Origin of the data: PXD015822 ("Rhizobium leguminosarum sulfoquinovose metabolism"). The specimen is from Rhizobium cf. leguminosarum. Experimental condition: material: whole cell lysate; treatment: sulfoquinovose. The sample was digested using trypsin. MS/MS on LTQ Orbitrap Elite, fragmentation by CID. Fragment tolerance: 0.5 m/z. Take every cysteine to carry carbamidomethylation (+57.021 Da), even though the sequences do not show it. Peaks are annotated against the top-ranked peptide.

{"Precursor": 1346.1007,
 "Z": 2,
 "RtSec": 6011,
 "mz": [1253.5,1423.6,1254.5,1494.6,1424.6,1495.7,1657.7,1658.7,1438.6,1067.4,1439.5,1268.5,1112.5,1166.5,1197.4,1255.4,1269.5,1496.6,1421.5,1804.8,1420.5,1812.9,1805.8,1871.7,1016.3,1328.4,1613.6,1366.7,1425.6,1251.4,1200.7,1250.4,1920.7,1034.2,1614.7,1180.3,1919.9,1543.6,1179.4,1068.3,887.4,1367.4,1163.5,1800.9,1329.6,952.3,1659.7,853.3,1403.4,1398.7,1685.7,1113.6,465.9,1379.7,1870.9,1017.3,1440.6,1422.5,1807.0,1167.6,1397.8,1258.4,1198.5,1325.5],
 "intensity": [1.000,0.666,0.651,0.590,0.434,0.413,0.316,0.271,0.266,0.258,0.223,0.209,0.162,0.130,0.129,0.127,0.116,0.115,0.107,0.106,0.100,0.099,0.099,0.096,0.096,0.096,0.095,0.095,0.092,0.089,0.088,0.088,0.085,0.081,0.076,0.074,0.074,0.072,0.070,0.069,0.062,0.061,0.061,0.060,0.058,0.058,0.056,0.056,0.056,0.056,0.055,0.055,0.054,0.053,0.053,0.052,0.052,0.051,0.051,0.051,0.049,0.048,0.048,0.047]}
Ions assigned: 952.3 = y8 | 1067.4 = y9 | 1166.5 = y10 | 1253.5 = y11 | 1366.7 = y12 | 1423.6 = y13 | 1494.6 = y14 | 1657.7 = y15 | 1804.8 = y16 | 1919.9 = y17 | 1200.7 = y21 2+ | 887.4 = b7 | 1034.2 = b8 | 1197.4 = b9 | 1268.5 = b10 | 1325.5 = b11 | 1438.6 = b12 | 1016.3 = b8-H2O | 1179.4 = b9-H2O | 1180.3 = b9-NH3 | 1250.4 = b10-H2O | 1251.4 = b10-NH3 | 1420.5 = b12-H2O | 1421.5 = b12-NH3 | 1068.3 = y9 iso1 | 1167.6 = y10 iso1 | 1198.5 = b9 iso1 | 1254.5 = y11 iso1 | 1269.5 = b10 iso1 | 1422.5 = b12-NH3 iso1 | 1424.6 = y13 iso1 | 1439.5 = b12 iso1 | 1495.7 = y14 iso1 | 1658.7 = y15 iso1 | 1805.8 = y16 iso1 | 1920.7 = y17 iso1
Call: YQYETSDFYAGISVDELEDGVYK 99%
Calculated monoisotopic mass: 2690.1912 Da | Bond coverage: 11 of 22 | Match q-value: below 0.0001 | Source protein: Porin (HLI17_06170, A0A7Y2W4B3) | Observed mass: 2690.187 Da